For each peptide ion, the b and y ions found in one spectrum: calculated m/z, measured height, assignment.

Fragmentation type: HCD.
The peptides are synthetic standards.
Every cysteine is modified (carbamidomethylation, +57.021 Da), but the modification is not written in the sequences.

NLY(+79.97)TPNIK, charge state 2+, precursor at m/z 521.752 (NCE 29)
147.113; 90 "y1"
228.134; 180 "b2"
260.197; 70 "y2"
374.240; 20 "y3"
464.731; 200 "y7²⁺"
471.293; 370 "y4"
572.212; 20 "b4"
572.340; 280 "y5"
669.264; 60 "b5"
815.370; 999 "y6"
928.454; 40 "y7"

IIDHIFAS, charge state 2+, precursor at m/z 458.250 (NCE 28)
106.050; 999 "y1"
177.087; 549 "y2"
227.175; 340 "b2"
240.134; 40 "b4²⁺"
296.676; 120 "b5²⁺"
324.155; 50 "y3"
342.202; 40 "b3"
370.211; 80 "b6²⁺"
405.729; 40 "b7²⁺"
479.261; 979 "b4"
592.345; 939 "b5"
689.325; 350 "y6"
739.414; 989 "b6"
802.409; 300 "y7"
810.451; 450 "b7"

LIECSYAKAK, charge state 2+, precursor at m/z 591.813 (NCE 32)
147.113; 160 "y1"
218.150; 120 "y2"
227.175; 340 "b2"
346.245; 90 "y3"
356.218; 50 "b3"
414.208; 20 "y7²⁺"
417.282; 90 "y4"
478.729; 140 "y8²⁺"
535.271; 200 "y9²⁺"
580.345; 70 "y5"
667.377; 210 "y6"
827.408; 310 "y7"
956.451; 999 "y8"
1036.513; 20 "b9"
1069.535; 90 "y9"

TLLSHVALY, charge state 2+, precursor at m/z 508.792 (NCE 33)
182.081; 999 "y1"
215.139; 609 "b2"
295.165; 290 "y2"
326.195; 50 "b6²⁺"
552.314; 220 "b5"
602.330; 90 "y5"
651.382; 370 "b6"
689.362; 130 "y6"
722.420; 859 "b7"
802.446; 360 "y7"
835.504; 220 "b8"

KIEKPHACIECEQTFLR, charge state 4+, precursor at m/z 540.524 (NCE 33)
175.119; 999 "y1"
218.139; 32 "y3²⁺"
242.186; 97 "b2"
288.203; 467 "y2"
371.229; 81 "b3"
402.740; 48 "b7²⁺"
435.271; 451 "y3"
482.755; 290 "b8²⁺"
499.324; 81 "b4"
536.319; 757 "y4"
539.297; 354 "b9²⁺"
603.819; 435 "b10²⁺"
662.326; 48 "b16³⁺"
664.378; 242 "y5"
683.834; 161 "b11²⁺"
733.436; 32 "b6"
748.355; 81 "b12²⁺"
793.420; 64 "y6"

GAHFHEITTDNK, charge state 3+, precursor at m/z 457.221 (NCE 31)
129.066; 110 "b2"
147.113; 270 "y1"
239.119; 30 "y4²⁺"
261.156; 959 "y2"
266.125; 360 "b3"
275.630; 370 "b5²⁺"
289.643; 40 "y5²⁺"
340.151; 999 "b6²⁺"
376.183; 240 "y3"
396.693; 280 "b7²⁺"
413.193; 250 "b4"
447.217; 150 "b8²⁺"
477.230; 450 "y4"
479.235; 110 "y8²⁺"
497.741; 30 "b9²⁺"
550.252; 519 "b5"
552.770; 90 "y9²⁺"
555.254; 100 "b10²⁺"
578.278; 969 "y5"
612.276; 40 "b11²⁺"
621.299; 110 "y10²⁺"
679.295; 809 "b6"
691.362; 270 "y6"
792.379; 170 "b7"
820.405; 160 "y7"
893.426; 30 "b8"
957.464; 80 "y8"
1109.501; 30 "b10"